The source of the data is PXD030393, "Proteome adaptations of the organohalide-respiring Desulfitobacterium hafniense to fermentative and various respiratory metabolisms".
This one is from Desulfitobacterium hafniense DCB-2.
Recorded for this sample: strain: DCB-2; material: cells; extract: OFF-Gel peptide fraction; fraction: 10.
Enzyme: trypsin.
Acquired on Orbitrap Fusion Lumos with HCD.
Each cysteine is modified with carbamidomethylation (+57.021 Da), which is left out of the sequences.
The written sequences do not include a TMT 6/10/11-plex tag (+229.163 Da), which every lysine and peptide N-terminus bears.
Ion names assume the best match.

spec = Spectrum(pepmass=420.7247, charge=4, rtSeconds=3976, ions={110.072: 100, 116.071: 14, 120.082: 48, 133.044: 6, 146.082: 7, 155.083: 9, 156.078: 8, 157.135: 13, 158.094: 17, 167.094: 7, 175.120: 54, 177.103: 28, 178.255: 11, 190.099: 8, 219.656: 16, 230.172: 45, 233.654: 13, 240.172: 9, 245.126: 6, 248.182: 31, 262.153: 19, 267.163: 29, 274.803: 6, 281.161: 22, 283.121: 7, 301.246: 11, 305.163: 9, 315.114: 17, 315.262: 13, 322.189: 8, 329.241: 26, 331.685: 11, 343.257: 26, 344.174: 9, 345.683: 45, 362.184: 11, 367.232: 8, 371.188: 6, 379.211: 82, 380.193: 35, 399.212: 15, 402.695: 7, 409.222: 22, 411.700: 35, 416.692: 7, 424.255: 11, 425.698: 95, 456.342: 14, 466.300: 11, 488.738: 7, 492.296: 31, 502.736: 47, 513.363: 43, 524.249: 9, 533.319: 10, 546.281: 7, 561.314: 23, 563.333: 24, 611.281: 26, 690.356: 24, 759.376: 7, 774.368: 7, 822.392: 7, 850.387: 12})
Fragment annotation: {"imm. H": 110.072, "imm. F": 120.082, "imm. C(cam)": 133.044, "int. PG": 155.083, "y(1)-NH3": 158.094, "y(1)": 175.120, "whole tag": 230.172, "b(3)²⁺": 281.161, "y(2)-NH3": 305.163, "int. CPG": 315.114, "y(2)": 322.189, "b(4)²⁺": 345.683, "y(3)-NH3": 362.184, "b(1)": 367.232, "y(3)": 379.211, "b(5)-H2O²⁺": 416.692, "b(2)": 424.255, "b(5)²⁺": 425.698, "y(4)": 492.296, "b(7)²⁺": 502.736, "a(3)": 533.319, "b(3)": 561.314, "y(5)": 563.333, "b(4)": 690.356, "a(5)": 822.392, "b(5)": 850.387}
Peptide: HGHECPGLAIGFR, probability 99%
Mods: only the fixed ones
Molecular formula: C71[13C]4H115N22[15N]O19S
Precursor mass error: +7.8 ppm
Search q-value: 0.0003
Protein match: Formylmethanofuran dehydrogenase subunit E region (Dhaf_0346, B8G1P0)
Observed mass: 1678.870 Da
Order not fixed by the main ion series: P6-G7